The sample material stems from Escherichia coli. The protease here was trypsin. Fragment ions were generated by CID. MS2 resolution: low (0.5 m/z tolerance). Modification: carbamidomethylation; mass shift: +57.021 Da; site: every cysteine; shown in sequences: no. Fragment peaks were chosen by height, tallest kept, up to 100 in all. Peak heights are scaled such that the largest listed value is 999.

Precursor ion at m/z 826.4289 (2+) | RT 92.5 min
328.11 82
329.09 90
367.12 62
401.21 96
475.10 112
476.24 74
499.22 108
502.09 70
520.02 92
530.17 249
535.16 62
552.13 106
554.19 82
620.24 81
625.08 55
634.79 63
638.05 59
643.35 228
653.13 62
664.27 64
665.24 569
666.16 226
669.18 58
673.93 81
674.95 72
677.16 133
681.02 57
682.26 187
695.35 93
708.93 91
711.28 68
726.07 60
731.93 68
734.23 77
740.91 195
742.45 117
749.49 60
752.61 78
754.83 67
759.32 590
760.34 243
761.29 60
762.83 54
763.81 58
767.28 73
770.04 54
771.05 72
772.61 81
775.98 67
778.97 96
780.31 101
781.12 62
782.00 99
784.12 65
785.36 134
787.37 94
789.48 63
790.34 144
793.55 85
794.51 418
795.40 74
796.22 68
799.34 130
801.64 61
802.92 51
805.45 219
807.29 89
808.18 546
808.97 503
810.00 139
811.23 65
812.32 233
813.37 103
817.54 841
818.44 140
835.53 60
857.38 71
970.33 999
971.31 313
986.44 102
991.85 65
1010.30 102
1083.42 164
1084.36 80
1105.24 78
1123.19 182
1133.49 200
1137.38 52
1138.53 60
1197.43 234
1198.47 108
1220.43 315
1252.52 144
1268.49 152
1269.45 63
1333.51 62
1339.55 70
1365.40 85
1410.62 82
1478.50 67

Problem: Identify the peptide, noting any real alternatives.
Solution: QLAAANIFPGDM[Oxidation]LFK [0.99]

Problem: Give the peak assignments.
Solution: 367.12: b4-NH3, 552.13: b6-NH3, 554.19: y4, 634.79: y11++, 664.27: b7-H2O, 665.24: b7-NH3, 666.16: b7-NH3 iso1, 669.18: y5, 682.26: b7, 812.32: b8-NH3, 813.37: b8-NH3 iso1, 817.54: precursor-H2O++, 970.33: y8, 971.31: y8 iso1, 1083.42: y9, 1084.36: y9 iso1, 1197.43: y10, 1198.47: y10 iso1, 1268.49: y11, 1269.45: y11 iso1, 1339.55: y12, 1410.62: y13

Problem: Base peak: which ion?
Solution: m/z 970.33: y8, the last 8 residues (FPGDMLFK), charge 1+.

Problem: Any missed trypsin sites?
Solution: None present.

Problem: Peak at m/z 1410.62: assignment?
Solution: The signal at m/z 1410.62 corresponds to y13, namely the last 13 residues (AAANIFPGDMLFK), charge 1+.